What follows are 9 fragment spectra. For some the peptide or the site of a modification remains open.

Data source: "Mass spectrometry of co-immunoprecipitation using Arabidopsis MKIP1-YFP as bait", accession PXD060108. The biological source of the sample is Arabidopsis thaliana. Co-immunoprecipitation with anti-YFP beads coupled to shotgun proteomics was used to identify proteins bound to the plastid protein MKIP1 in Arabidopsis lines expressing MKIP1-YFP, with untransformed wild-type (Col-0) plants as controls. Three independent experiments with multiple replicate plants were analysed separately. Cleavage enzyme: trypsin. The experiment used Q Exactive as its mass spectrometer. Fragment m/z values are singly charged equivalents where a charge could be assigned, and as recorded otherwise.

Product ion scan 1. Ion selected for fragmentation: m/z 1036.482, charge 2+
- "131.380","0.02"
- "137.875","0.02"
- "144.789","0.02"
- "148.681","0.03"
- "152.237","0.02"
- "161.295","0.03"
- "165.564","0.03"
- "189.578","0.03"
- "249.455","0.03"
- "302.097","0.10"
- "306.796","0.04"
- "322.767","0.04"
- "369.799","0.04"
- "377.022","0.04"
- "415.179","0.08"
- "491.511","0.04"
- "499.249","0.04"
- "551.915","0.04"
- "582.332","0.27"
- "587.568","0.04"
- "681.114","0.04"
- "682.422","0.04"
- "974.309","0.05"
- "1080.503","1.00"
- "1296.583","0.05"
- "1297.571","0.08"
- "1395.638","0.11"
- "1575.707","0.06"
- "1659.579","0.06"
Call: DGEIYVVTDPGNDDPVNPR
How sure: fairly high, 90%
Competing matches: -
Assigned peaks: 302.097 -> b3, 415.179 -> b4, 582.332 -> y5, 1080.503 -> y10, 1296.583 -> y12, 1395.638 -> y13

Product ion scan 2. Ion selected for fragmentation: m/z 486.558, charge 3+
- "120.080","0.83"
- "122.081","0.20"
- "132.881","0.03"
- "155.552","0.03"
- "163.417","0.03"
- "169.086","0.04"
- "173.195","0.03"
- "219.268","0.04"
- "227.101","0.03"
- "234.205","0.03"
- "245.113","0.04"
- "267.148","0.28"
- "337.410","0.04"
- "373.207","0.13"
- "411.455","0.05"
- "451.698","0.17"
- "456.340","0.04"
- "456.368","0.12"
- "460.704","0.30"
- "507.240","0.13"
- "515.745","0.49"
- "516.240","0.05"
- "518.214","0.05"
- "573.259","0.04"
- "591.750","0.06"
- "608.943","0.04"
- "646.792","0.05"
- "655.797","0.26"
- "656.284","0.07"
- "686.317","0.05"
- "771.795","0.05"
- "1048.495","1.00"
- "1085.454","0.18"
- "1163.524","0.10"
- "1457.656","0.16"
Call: not identified

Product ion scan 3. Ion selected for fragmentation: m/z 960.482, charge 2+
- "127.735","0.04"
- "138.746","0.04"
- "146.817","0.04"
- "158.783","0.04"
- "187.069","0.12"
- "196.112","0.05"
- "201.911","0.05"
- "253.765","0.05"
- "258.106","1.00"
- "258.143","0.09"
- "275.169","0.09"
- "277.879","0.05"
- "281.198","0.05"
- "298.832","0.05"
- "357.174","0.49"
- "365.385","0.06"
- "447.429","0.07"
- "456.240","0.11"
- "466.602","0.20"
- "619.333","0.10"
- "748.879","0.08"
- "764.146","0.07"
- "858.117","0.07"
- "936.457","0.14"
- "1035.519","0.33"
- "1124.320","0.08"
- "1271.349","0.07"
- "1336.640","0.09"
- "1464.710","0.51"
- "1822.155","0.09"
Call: DAAVVGADSVVTTDSSAVQK
How sure: fairly high, 90%
Competing matches: -
Assigned peaks: 187.069 -> b2, 258.106 -> b3, 258.143 -> y2-NH3, 275.169 -> y2, 357.174 -> b4, 456.240 -> b5, 619.333 -> y6, 936.457 -> y9, 1035.519 -> y10, 1336.640 -> y13, 1464.710 -> y15

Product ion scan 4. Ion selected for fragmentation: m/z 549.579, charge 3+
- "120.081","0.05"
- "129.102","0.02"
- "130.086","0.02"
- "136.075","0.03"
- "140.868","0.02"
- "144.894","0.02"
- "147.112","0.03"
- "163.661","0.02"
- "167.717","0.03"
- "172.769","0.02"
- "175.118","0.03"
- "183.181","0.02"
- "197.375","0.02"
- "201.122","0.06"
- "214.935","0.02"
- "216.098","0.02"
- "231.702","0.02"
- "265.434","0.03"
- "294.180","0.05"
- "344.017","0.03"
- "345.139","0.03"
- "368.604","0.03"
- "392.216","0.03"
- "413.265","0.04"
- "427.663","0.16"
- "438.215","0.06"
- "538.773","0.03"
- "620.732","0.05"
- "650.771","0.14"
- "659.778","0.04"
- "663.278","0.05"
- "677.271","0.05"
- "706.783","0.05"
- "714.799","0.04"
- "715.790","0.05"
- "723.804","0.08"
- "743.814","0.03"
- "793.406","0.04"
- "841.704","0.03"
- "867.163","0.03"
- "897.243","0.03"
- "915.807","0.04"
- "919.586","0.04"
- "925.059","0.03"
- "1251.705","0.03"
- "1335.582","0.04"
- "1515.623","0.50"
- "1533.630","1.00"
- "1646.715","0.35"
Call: ISQEVSGDALGEEFK plus a calcium ion in place of two protons (+37.947 Da), site not determined
How sure: very low, 20%
Competing matches: LSQEVSGDALGEEFK plus a calcium ion in place of two protons (+37.947 Da), site not determined (very low, 20%)
Assigned peaks (best match): 120.081 -> imm F, 129.102 -> y1-H2O, 130.086 -> y1-NH3, 147.112 -> y1, 201.122 -> b2, 216.098 -> internal SQ, 294.180 -> y2, 650.771 -> y12-H2O++, 659.778 -> y12++, 714.799 -> y13-H2O++, 723.804 -> y13++, 793.406 -> y7, 1515.623 -> y14-H2O, 1533.630 -> y14, 1646.715 -> p

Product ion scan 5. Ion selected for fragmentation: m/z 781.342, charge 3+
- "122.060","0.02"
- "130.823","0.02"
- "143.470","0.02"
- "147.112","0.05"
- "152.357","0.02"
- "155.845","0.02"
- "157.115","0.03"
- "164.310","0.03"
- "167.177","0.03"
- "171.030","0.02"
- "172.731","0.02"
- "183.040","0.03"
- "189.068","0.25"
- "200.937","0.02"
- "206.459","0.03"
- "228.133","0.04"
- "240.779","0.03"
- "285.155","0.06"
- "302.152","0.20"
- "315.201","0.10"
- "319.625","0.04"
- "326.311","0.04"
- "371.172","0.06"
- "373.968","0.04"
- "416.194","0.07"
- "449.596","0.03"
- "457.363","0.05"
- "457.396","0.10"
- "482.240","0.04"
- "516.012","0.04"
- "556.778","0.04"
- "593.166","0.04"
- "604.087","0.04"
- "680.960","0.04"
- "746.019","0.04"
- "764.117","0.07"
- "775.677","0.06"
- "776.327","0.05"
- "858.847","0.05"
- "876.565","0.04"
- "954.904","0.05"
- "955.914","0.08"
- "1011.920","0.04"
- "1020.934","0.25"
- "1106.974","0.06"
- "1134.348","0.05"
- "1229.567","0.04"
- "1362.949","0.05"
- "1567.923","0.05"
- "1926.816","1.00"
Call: MGINPIMMSAGELESGNAGEPAK with a calcium ion in place of two protons (+37.947 Da) (unlocalised)
How sure: low, 40%
Competing matches: -
Assigned peaks: 147.112 -> y1, 189.068 -> b2, 228.133 -> internal IN, 285.155 -> internal GIN, 302.152 -> b3, 315.201 -> y3, 416.194 -> b4, 680.960 -> y20+++, 858.847 -> y17++, 954.904 -> y19-H2O++, 1011.920 -> y20-H2O++, 1020.934 -> y20++, 1926.816 -> y19

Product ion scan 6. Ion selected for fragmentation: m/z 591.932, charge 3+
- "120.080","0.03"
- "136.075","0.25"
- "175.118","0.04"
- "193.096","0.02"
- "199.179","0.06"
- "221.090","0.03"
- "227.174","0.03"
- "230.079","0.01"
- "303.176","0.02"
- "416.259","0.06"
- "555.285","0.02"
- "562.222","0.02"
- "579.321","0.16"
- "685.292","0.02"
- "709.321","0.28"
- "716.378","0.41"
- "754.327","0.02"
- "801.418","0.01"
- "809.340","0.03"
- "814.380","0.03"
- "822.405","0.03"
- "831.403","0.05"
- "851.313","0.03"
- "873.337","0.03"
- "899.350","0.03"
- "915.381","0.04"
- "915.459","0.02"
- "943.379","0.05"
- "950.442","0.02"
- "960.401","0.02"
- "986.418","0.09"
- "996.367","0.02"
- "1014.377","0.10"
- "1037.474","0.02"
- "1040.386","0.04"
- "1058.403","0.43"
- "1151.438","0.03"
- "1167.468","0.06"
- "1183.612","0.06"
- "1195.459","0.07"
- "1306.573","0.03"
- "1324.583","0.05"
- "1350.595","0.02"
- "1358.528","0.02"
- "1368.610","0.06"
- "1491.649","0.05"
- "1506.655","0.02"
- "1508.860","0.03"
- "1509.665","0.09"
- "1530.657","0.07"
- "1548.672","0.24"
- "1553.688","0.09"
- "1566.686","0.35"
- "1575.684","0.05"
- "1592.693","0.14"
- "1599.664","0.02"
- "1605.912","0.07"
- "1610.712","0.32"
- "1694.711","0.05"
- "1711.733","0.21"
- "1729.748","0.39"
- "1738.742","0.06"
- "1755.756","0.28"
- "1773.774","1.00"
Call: YGGQGIVTEDHYLQR + a calcium ion in place of two protons (+37.947 Da) (site open)
How sure: fairly high, 90%
Competing matches: -
Assigned peaks: 136.075 -> imm Y, 175.118 -> y1, 193.096 -> a2, 221.090 -> b2, 303.176 -> y2, 416.259 -> y3, 579.321 -> y4, 716.378 -> y5, 814.380 -> y6-NH3, 831.403 -> y6, 915.381 -> a9, 943.379 -> b9, 1040.386 -> b10-H2O, 1058.403 -> b10, 1167.468 -> a11, 1195.459 -> b11, 1350.595 -> y11-H2O, 1358.528 -> b12, 1368.610 -> y11, 1553.688 -> y13, 1592.693 -> y14-H2O, 1599.664 -> b14, 1610.712 -> y14, 1773.774 -> p

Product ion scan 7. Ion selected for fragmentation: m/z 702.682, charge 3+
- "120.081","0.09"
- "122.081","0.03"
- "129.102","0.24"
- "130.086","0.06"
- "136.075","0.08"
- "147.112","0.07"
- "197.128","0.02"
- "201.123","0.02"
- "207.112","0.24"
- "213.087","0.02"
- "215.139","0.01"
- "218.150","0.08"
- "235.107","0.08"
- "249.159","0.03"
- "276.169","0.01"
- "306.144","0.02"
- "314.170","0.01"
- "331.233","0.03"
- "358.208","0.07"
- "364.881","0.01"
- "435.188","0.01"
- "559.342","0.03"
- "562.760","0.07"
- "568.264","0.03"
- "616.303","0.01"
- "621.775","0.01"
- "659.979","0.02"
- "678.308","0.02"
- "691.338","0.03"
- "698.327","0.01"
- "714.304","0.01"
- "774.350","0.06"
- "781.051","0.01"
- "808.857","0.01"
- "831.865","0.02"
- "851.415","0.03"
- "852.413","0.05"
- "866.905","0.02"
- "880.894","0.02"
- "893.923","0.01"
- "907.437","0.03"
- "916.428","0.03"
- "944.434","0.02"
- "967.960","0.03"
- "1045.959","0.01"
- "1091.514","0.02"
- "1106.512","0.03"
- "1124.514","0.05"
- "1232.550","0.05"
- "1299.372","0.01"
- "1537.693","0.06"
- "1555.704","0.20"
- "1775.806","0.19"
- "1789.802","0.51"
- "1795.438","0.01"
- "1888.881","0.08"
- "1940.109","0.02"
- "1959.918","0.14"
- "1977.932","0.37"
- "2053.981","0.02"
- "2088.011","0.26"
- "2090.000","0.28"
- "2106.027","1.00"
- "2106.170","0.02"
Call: KFETLSYLPDLSDVELAK plus a calcium ion in place of two protons (+37.947 Da), site not determined
How sure: fairly high, 90%
Competing matches: -
Assigned peaks: 120.081 -> imm F, 129.102 -> y1-H2O, 130.086 -> y1-NH3, 136.075 -> imm Y, 147.112 -> y1, 201.123 -> y2-NH3, 218.150 -> y2, 276.169 -> b2, 314.170 -> internal ELA, 331.233 -> y3, 559.342 -> y5, 562.760 -> y10++, 659.979 -> y17+++, 774.350 -> b13++, 851.415 -> y15++, 852.413 -> b7-NH3, 1106.512 -> y10-H2O, 1124.514 -> y10, 1232.550 -> b10, 1775.806 -> b15, 1888.881 -> b16, 1959.918 -> b17, 1977.932 -> y17, 2106.027 -> p

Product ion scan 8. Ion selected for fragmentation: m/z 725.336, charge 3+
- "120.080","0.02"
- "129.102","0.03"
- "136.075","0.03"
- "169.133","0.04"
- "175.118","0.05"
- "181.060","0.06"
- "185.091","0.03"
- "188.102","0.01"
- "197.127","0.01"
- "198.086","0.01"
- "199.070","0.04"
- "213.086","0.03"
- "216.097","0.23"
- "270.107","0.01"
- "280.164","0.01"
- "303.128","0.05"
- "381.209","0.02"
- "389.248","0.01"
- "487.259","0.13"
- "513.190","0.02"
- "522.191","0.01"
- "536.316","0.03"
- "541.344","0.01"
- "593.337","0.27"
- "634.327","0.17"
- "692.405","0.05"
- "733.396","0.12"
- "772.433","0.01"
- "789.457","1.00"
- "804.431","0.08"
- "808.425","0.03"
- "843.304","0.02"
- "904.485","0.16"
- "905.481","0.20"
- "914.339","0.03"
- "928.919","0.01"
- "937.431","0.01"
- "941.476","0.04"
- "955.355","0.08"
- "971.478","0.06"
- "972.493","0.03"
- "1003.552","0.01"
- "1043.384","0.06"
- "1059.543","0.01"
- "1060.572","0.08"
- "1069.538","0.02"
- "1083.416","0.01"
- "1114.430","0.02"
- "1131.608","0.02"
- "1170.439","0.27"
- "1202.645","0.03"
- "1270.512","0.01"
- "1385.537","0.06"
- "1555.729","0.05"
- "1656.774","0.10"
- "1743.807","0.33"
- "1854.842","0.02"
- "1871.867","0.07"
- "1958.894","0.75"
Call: SQSQSTSDAEAGVDPVGFLTR, carrying a sodium ion in place of a proton (+21.982 Da) at an undetermined site
How sure: fairly high, 90%
Competing matches: -
Assigned peaks: 120.080 -> imm F, 169.133 -> internal PV-CO, 175.118 -> y1, 185.091 -> internal DP-CO, 188.102 -> a2, 197.127 -> internal PV, 198.086 -> b2-H2O, 199.070 -> b2-NH3, 213.086 -> internal DP, 216.097 -> b2, 303.128 -> b3, 389.248 -> y3, 536.316 -> y4, 593.337 -> y5, 692.405 -> y6, 772.433 -> y7-NH3, 789.457 -> y7, 843.304 -> b8, 904.485 -> y8, 914.339 -> b9, 1003.552 -> y9, 1043.384 -> b10, 1060.572 -> y10, 1114.430 -> b11, 1131.608 -> y11, 1270.512 -> b13, 1385.537 -> b14, 1555.729 -> y15, 1656.774 -> y16, 1743.807 -> y17, 1854.842 -> y18-NH3, 1871.867 -> y18, 1958.894 -> y19

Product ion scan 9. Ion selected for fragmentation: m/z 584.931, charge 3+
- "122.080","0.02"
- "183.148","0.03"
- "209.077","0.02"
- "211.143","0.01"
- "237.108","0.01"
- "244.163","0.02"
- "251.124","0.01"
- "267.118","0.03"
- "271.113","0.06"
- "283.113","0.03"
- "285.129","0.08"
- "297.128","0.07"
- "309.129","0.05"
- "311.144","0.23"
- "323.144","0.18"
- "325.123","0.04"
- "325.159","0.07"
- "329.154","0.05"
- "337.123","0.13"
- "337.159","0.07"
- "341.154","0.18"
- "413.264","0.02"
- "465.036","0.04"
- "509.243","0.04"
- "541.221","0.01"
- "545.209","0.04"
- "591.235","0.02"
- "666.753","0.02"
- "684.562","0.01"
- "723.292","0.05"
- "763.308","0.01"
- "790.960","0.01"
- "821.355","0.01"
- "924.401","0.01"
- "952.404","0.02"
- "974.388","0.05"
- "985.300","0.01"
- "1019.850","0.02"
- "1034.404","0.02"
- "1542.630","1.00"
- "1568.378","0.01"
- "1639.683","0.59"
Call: LPPLQDDGPSSDNYGR + a sodium ion in place of a proton (+21.982 Da) (site open)
How sure: low, 40%
Competing matches: -
Assigned peaks: 183.148 -> a2, 211.143 -> b2, 509.243 -> y4, 545.209 -> y10++, 666.753 -> y12++, 723.292 -> y13++, 763.308 -> y14-NH3++, 974.388 -> y9, 1542.630 -> y14, 1639.683 -> y15